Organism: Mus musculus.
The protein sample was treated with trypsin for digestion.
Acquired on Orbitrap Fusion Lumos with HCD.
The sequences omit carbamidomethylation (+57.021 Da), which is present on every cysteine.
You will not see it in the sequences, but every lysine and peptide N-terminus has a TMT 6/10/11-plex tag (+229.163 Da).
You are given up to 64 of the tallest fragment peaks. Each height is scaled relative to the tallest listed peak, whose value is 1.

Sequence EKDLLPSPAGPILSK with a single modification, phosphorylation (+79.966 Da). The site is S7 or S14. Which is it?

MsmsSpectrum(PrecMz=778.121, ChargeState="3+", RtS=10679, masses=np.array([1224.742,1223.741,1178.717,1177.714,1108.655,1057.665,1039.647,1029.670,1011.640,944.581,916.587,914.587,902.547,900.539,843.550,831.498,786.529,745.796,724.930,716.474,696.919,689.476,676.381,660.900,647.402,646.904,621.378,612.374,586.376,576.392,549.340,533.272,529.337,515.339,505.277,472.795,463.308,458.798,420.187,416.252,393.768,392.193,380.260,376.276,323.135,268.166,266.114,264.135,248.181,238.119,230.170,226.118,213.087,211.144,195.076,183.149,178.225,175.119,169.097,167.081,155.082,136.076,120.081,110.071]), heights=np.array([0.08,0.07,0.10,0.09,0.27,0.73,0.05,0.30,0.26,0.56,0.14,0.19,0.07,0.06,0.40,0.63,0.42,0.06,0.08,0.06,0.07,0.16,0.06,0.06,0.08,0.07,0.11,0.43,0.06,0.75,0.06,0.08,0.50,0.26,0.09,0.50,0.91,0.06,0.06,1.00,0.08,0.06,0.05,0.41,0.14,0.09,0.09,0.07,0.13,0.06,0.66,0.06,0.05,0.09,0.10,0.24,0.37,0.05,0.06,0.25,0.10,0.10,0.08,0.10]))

A modification at S7 accounts for y2 at 463.308, y3 at 576.392 and y5 at 786.529, whereas one at S14 does not. The residue carrying it is S7: EKDLLPS[Phospho]PAGPILSK.

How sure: 99%
Interpreted peaks: 376.276 (y1), 463.308 (y2), 576.392 (y3), 689.476 (y4), 786.529 (y5), 393.768 (y5++), 843.550 (y6), 914.587 (y7), 1011.640 (y8), 716.474 (b2), 831.498 (b3), 416.252 (b3++), 944.581 (b4), 472.795 (b4++), 1057.665 (b5), 529.337 (b5++), 1177.714 (y10-H3PO4), 1039.647 (b5-H2O), 1223.741 (b7-H3PO4), 612.374 (b7-H3PO4++), 660.900 (b8-H3PO4++), 724.930 (b10-H3PO4++), 916.587 (a4), 1029.670 (a5), 155.082 (internal-GP), 169.097 (internal-PA), 183.149 (internal-LP-CO), 211.144 (internal-LP), 226.118 (internal-PAG), 268.166 (internal-GPI), 549.340 (internal-PAGPIL), 586.376 (internal-KDL), 230.170 (whole tag), 1178.717 (y10-H3PO4 iso1), 1224.742 (b7-H3PO4 iso1)